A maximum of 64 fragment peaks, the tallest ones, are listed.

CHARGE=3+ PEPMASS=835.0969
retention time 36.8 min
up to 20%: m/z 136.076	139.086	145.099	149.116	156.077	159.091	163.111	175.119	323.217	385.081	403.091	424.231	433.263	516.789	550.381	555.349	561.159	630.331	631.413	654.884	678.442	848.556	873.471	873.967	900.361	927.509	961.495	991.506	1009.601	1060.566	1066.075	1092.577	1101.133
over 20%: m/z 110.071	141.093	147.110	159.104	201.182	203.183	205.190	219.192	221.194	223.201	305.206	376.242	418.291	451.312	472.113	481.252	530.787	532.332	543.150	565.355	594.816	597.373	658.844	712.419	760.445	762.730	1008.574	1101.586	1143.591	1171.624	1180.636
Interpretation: (itraq8)-IHYENVQAGMESQFNK(itraq8)
Probability correct: 99%
Mods: an iTRAQ 8-plex tag on the N-terminus and an iTRAQ 8-plex tag on K16 | Elemental formula: C96[13C]14H171N29[15N]2O33S | Explained intensity: 27% | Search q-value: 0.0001 | Peptide ends: one end was not made by the enzyme | Stretches of unproven order: Y3-E4, M10-E11, S12-Q13
Fragment ions: 110.07 Imm-H, 136.08 Imm-Y, 418.29 b1, 424.23 b4++, 451.31 y1, 481.25 b5++, 530.79 b6++, 555.35 b2, 565.36 y2, 594.82 b7++, 630.33 b8++, 658.84 b9++, 712.42 y3, 927.51 y5, 961.50 b5, 1060.57 b6

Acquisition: Taxonomy: Penaeus vannamei. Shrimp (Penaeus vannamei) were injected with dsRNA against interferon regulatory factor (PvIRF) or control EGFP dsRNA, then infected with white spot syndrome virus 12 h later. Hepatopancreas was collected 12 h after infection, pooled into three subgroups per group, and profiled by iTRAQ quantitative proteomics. Experimental condition: material: hepatopancreas; treatment: white spot syndrome virus infection; time: 12 h post infection. The digesting enzyme was trypsin. These spectra were measured on Q Exactive HF.